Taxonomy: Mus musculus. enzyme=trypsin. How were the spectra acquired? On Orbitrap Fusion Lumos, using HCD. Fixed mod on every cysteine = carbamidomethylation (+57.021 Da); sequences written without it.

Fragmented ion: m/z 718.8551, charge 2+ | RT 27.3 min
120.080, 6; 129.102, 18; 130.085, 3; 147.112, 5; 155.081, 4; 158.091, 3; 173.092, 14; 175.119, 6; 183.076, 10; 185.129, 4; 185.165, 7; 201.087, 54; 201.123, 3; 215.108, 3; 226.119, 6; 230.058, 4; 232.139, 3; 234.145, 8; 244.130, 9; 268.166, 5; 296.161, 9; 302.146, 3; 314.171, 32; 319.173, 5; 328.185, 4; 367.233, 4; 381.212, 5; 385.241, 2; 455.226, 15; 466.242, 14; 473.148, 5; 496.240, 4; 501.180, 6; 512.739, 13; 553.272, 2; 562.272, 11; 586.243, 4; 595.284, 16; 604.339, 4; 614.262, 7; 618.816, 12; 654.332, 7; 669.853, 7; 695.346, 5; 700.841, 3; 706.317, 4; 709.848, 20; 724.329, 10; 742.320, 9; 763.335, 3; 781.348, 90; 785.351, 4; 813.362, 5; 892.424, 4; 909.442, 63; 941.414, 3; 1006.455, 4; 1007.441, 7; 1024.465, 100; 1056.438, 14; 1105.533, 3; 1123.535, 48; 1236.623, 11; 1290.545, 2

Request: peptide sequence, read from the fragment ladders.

Taking the precursor at m/z 718.8551 with its charge of 2+, we get a neutral mass of 1435.696 Da.

Here is the y series, read from the C-terminus and starting from water plus a proton (19.018):
y1 175.119: +156.101 = R
y2 232.139: +57.020 = G
y3 319.173: +87.034 = S
y4 466.242: +147.069 = F
y5 595.284: +129.042 = E
y6 724.329: +129.045 = E
y7 781.348: +57.019 = G
y8 909.442: +128.094 = K
y9 1024.465: +115.023 = D
y10 1123.535: +99.070 = V
y11 1236.623: +113.088 = L/I
From: last y ion; to: whole peptide (MH+); difference: 200.08 = possibly A + E

b ladder, starting at 1.007 for a proton, read from the N-terminus:
b2 201.087: +200.080 = possibly A + E
b3 314.171: +113.084 = L/I

Putting the steps together: [gap 200.080]LVDKGEEFSGR. This is not a full sequence. Leu and Ile weigh the same, so both are written L.

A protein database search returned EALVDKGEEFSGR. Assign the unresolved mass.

- EA: calculated 200.080, observed 200.080
Its calculated mass is 1435.694 Da, and the precursor gives 1435.696.

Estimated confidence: near certain, 99%
Peak identities: y1 (175.12) | y2 (232.14) | y3 (319.17) | y4 (466.24) | y5 (595.28) | y6 (724.33) | y7 (781.35) | y8 (909.44) | y8 2+ (455.23) | y9 (1024.47) | y9 2+ (512.74) | y10 (1123.54) | y10 2+ (562.27) | y11 (1236.62) | y11 2+ (618.82) | y12 2+ (654.33) | b2 (201.09) | b3 (314.17) | y1-NH3 (158.09) | y3-NH3 (302.15) | y6-H2O (706.32) | y7-H2O (763.34) | y8-NH3 (892.42) | y9-H2O (1006.46) | y9-NH3 (1007.44) | y10-H2O (1105.53) | y10-H2O 2+ (553.27) | b2-H2O (183.08) | b3-H2O (296.16) | a2 (173.09) | precursor-H2O 2+ (709.85) | internal AL (185.13) | internal DK (244.13) | internal LVD (328.19) | Imm-F (120.08)